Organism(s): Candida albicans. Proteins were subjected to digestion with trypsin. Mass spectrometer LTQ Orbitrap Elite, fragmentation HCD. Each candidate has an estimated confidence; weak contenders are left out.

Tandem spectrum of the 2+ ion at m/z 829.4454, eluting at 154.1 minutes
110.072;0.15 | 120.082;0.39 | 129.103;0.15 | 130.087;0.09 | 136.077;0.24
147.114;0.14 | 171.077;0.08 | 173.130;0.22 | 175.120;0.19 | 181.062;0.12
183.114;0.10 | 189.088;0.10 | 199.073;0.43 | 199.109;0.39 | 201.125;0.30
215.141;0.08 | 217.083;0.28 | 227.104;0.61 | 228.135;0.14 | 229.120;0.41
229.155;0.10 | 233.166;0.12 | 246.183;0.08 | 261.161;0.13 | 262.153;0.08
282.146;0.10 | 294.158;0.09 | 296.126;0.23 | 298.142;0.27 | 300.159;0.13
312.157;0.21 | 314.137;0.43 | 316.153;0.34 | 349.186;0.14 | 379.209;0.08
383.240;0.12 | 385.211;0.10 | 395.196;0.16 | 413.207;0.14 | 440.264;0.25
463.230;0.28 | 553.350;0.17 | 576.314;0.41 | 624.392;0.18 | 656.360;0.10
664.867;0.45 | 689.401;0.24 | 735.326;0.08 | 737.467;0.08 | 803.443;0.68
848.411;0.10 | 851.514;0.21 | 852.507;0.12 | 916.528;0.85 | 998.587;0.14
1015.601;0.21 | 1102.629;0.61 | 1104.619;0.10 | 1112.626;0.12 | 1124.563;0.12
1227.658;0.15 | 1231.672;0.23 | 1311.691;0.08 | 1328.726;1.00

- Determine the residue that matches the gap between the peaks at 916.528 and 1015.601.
  The spacing of 99.073 matches valine (V), whose residue mass is 99.068.

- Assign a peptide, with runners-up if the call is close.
  ESLPESVLNLLNSSR (confident)

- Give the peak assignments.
  173.130 → SL-CO internal
175.120 → y1+
183.114 → SL-H2O internal
189.088 → a2+
199.073 → b2-H2O+
199.109 → PE-CO internal
201.125 → SL internal
217.083 → b2+
227.104 → PE internal
228.135 → LN internal
262.153 → y2+
296.126 → PES-H2O internal
298.142 → ESV-H2O internal
312.157 → b3-H2O+
314.137 → PES internal
316.153 → ESV internal
349.186 → y3+
413.207 → PESV internal
463.230 → y4+
576.314 → y5+
656.360 → y12-NH3++
664.867 → y12++
689.401 → y6+
803.443 → y7+
916.528 → y8+
1015.601 → y9+
1102.629 → y10+
1231.672 → y11+
1311.691 → y12-NH3+
1328.726 → y12+

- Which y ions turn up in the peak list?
  y1, y2, y3, y4, y5, y6, y7, y8, y9, y10, y11 and y12.

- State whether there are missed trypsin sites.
  It has none.

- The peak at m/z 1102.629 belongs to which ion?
  m/z 1102.629 is assigned as y10+, that is, the last 10 residues (SVLNLLNSSR), charge 1+.

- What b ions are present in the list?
  b2.